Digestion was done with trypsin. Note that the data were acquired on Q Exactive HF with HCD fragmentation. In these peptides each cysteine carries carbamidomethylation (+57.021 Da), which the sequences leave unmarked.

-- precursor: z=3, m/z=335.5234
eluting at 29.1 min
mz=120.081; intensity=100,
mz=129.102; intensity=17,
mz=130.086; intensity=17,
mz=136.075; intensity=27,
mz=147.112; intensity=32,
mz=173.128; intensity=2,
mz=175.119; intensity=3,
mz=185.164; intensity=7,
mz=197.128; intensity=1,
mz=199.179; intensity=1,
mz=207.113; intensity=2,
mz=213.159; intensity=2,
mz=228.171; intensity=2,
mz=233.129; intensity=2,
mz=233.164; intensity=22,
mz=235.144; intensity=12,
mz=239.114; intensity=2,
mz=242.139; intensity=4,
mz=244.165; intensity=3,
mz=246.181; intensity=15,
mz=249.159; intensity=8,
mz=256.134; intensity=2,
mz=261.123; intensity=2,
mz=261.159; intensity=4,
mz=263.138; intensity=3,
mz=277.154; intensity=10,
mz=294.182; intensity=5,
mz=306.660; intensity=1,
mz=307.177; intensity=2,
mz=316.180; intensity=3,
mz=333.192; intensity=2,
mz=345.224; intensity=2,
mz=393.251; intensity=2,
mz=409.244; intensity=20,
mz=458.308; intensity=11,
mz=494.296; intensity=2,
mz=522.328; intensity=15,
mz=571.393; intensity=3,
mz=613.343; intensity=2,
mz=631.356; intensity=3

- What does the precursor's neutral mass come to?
  Taking the proton mass 1.00728 off the m/z and then multiplying by 3 gives 1003.548 Da.

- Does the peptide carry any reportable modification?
  No modifications to list.

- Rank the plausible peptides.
  PYLHTVFK (prob. 99%)

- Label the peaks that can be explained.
  y1 = 147.112, y2 = 294.182, y3 = 393.251, y3²⁺ = 197.128, y4 = 494.296, y5 = 631.356, y5²⁺ = 316.180, b2 = 261.123, b4²⁺ = 256.134, b5²⁺ = 306.660, y1-H2O = 129.102, y1-NH3 = 130.086, y2-NH3 = 277.154, y5-H2O = 613.343, y5-H2O²⁺ = 307.177, a2 = 233.129, internal HT = 239.114, imm. F = 120.081, imm. Y = 136.075